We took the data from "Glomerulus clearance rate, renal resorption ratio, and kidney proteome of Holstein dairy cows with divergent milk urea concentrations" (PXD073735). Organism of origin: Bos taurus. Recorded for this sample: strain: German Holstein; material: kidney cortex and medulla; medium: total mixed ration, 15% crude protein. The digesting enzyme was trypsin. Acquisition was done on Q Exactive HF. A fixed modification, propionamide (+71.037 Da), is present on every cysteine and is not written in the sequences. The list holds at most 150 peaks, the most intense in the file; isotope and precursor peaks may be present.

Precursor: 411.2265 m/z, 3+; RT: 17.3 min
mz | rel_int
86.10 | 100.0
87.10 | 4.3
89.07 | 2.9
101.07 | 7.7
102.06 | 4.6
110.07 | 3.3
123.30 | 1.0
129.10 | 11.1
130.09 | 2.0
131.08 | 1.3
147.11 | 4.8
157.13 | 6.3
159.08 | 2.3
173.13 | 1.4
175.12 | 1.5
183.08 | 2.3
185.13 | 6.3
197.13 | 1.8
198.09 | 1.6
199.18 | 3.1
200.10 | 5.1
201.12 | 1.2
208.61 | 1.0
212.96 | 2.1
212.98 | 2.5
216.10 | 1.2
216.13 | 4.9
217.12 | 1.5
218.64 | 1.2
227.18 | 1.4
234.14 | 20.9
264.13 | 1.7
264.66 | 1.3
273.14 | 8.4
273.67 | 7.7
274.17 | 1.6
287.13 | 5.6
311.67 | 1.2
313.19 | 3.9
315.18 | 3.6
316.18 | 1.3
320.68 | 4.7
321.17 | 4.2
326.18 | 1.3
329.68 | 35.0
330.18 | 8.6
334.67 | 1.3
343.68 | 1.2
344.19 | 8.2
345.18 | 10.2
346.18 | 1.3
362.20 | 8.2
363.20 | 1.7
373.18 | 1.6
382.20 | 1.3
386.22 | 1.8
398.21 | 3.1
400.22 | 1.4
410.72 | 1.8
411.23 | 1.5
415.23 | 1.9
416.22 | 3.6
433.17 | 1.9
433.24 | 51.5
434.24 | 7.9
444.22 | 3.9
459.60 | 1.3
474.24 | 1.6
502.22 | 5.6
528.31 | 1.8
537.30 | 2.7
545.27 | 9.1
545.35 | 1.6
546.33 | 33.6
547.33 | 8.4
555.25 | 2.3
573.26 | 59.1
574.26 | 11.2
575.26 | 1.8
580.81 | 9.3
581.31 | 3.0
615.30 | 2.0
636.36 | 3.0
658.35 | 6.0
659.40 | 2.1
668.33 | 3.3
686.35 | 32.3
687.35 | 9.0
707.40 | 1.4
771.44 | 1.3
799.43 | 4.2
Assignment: ASREEILAQSK 99%
Modified residues: none
Monoisotopic mass: 1230.6568 Da
Precursor error: +0.7 ppm
Bonds covered: 10 of 10
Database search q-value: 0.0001
Peak labels:
| m/z | ion |
|---|---|
| 147.11 | y_1 |
| 234.14 | y_2 |
| 362.20 | y_3 |
| 433.24 | y_4 |
| 217.12 | y_4(2+) |
| 546.33 | y_5 |
| 273.67 | y_5(2+) |
| 659.40 | y_6 |
| 537.30 | y_9(2+) |
| 580.81 | y_10(2+) |
| 159.08 | b_2 |
| 315.18 | b_3 |
| 444.22 | b_4 |
| 573.26 | b_5 |
| 287.13 | b_5(2+) |
| 686.35 | b_6 |
| 343.68 | b_6(2+) |
| 799.43 | b_7 |
| 400.22 | b_7(2+) |
| 129.10 | y_1-H2O |
| 130.09 | y_1-NH3 |
| 216.13 | y_2-H2O |
| 344.19 | y_3-H2O |
| 345.18 | y_3-NH3 |
| 415.23 | y_4-H2O |
| 416.22 | y_4-NH3 |
| 208.61 | y_4-NH3(2+) |
| 528.31 | y_5-H2O |
| 264.66 | y_5-H2O(2+) |
| 386.22 | y_7-NH3(2+) |
| 555.25 | b_5-H2O |
| 668.33 | b_6-H2O |
| 334.67 | b_6-H2O(2+) |
| 131.08 | a_2 |
| 545.27 | a_5 |
| 658.35 | a_6 |
| 771.44 | a_7 |
| 411.23 | p(3+) |
| 157.13 | int LA-CO |
| 185.13 | int LA |
| 198.09 | int QS-H2O |
| 199.18 | int IL-CO |
| 200.10 | int AQ |
| 216.10 | int QS |
| 227.18 | int IL |
| 313.19 | int LAQ |
| 502.22 | int SREE |
| 86.10 | immonium L/I |
| 101.07 | immonium Q |
| 102.06 | immonium E |
| 87.10 | immonium L/I isotope |
| 274.17 | y_5(2+) isotope |
| 316.18 | b_3 isotope |
| 434.24 | y_4 isotope |
| 547.33 | y_5 isotope |
| 574.26 | b_5 isotope |
| 581.31 | y_10(2+) isotope |
| 687.35 | b_6 isotope |